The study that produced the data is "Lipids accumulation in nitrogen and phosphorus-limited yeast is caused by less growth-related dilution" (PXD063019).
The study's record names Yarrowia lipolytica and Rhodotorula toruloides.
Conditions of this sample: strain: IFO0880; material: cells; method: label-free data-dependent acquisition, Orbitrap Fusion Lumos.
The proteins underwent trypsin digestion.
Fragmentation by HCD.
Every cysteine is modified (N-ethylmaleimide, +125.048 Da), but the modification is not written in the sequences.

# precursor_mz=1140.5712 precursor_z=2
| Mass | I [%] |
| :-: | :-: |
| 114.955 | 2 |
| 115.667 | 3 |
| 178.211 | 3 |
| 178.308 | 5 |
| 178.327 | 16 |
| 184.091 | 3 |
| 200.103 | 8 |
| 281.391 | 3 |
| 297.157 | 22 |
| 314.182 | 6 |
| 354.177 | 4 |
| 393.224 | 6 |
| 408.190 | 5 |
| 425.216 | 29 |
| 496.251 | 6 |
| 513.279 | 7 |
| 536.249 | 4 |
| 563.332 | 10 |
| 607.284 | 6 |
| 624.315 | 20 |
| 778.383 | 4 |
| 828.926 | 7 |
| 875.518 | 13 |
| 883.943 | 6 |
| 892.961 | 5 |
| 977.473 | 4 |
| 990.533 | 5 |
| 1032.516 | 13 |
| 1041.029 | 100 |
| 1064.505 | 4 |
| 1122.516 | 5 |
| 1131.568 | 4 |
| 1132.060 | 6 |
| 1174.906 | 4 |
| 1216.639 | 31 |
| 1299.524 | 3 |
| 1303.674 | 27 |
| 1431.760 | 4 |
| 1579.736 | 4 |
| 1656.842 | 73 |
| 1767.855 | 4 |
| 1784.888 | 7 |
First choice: AQPAQQPQQSPEDQALGLFAR [firm, 98%]
Molecular formula: C98H154N30O33
Theoretical neutral mass: 2279.1295 Da
Intensity explained: 84%
Backbone bonds with an ion: 10 of 20
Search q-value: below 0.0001
Source protein: Pre-rRNA-processing protein TSR2 (AAT19DRAFT_8400, A0A2T0AH61)
Position in protein: 9-29
Cleavage: one end was not made by the enzyme
What each peak is:
m/z 393.224: y3
m/z 563.332: y5
m/z 875.518: y8
m/z 990.533: y9
m/z 1216.639: y11
m/z 1303.674: y12
m/z 1656.842: y15
m/z 828.926: y15++
m/z 1784.888: y16
m/z 892.961: y16++
m/z 1041.029: y19++
m/z 200.103: b2
m/z 297.157: b3
m/z 496.251: b5
m/z 624.315: b6
m/z 977.473: b9
m/z 1064.505: b10
m/z 1767.855: y16-NH3
m/z 883.943: y16-H2O++
m/z 1032.516: y19-NH3++
m/z 607.284: b6-NH3
m/z 1131.568: parent-H2O++
m/z 1132.060: parent-NH3++
m/z 354.177: internal QQP
m/z 425.216: internal QPAQ